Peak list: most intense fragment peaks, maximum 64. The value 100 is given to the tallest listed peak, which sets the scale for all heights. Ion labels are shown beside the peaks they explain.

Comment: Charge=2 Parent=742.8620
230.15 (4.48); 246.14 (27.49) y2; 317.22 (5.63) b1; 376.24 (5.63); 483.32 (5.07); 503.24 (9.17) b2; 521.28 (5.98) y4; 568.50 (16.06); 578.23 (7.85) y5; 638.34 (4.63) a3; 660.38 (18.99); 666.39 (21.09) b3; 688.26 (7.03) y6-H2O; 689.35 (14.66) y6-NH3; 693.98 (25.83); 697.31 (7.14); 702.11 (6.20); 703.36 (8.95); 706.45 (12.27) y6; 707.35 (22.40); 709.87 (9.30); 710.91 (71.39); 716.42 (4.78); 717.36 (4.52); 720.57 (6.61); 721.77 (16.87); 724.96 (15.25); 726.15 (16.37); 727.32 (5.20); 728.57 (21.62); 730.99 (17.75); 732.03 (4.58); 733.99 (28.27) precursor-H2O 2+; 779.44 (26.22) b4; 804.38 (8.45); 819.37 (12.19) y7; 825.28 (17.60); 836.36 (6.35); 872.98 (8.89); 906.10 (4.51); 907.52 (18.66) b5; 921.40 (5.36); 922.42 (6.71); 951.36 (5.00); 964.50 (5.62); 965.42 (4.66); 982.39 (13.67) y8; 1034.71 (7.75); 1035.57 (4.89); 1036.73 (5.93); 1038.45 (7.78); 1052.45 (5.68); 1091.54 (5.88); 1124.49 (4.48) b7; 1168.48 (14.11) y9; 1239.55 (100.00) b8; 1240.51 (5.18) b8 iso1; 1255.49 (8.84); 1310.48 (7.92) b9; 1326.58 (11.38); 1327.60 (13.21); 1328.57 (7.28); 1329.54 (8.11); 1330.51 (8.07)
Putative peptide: (tmt)-SWYIQGC(cam)DAR (99%)
Modifications: a TMT 6/10/11-plex tag on the N-terminus and carbamidomethylation on C7; Elemental formula: C62[13C]4H98N17[15N]O19S; Calculated mass: 1483.7081 Da; Intensity explained: 42%; Neutral mass: 1483.709 Da

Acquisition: The sample material stems from Homo sapiens. Sample conditions: run type: fraction series; strain: Jurkat; material: cells; health: T-cell acute lymphoblastic leukemia cell line; time: 4 hours; tmt channels: vehicle (DMSO) x3, ALV1 1 µM, ALV2 1 µM; fraction: 5. Cleaved with trypsin. The measurements used Orbitrap Fusion Lumos as the mass spectrometer and CID for fragmentation. Fragment masses are of low resolution, good to about 0.5 m/z.